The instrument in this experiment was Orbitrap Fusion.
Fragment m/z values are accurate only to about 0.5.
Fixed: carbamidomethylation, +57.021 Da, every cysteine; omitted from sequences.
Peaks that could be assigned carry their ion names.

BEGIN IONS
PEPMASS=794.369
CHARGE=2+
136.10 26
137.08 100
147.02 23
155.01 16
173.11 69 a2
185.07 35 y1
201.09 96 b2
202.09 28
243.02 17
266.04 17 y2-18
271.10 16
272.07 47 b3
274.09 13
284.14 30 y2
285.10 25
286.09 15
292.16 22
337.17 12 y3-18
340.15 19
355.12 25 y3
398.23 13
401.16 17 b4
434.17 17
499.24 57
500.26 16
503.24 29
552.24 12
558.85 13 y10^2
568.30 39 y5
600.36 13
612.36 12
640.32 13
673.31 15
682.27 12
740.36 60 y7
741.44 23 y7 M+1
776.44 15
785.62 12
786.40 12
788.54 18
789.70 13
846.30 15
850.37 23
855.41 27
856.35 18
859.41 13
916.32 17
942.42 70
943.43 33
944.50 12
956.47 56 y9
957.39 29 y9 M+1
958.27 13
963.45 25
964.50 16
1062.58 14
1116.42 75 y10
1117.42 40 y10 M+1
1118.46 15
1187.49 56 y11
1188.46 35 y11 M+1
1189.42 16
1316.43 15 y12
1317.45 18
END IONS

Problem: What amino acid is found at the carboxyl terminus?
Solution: R, that is, arginine.

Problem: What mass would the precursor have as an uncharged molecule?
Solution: Take the m/z, subtract 1.00728, multiply what remains by 2, and you get 1586.723 Da.

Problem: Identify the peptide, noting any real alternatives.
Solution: SLAEACSEGDVNAVR(+10.01)
Chance of being right: 99%

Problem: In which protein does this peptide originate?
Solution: Ankyrin repeat domain-containing protein 17 (ANKRD17, O75179), residues 237 to 251.

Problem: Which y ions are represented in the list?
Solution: y1, y2, y3, y5, y7, y9, y10, y11 and y12.

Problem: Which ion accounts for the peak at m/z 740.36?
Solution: m/z 740.36 corresponds to y7, i.e. the last 7 residues (GDVNAVR), charge 1+.